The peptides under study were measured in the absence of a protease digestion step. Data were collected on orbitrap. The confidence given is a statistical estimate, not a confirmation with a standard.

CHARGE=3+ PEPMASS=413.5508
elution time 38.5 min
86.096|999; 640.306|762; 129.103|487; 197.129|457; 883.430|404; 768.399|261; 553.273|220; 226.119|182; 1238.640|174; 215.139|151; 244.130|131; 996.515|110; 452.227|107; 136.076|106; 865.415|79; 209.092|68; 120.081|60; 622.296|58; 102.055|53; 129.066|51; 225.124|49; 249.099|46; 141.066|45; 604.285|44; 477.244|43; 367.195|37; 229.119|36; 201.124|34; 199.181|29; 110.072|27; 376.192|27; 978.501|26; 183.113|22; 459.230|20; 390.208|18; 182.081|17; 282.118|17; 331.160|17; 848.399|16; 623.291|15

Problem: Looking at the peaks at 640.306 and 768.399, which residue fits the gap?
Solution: With a residue mass of 128.095, lysine (K) matches the gap of 128.093.

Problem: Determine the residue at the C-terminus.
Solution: Tyrosine, Y.

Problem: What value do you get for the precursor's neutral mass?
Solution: Take the m/z, subtract 1.00728, multiply what remains by 3, and you get 1237.631 Da.

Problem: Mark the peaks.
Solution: 86.096 -> immonium L/I, 102.055 -> a1, 136.076 -> immonium Y, 182.081 -> y1, 201.124 -> internal-ID-28, 215.139 -> a2, 225.124 -> b2-18, 229.119 -> internal-ID, 244.130 -> internal-DK, 331.160 -> internal-DKS, 376.192 -> y6-17^2+, 452.227 -> y3, 459.230 -> internal-STNR, 553.273 -> y4, 622.296 -> y5-18, 640.306 -> y5, 768.399 -> y6, 865.415 -> y7-18, 883.430 -> y7, 978.501 -> y8-18, 996.515 -> y8, 1238.640 -> precursor

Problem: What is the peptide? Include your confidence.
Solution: ELIDKSTNRY (confidence 99%)

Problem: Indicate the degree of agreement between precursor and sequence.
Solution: The calculated value is m/z 413.5507, and the resulting error is +0.2 ppm.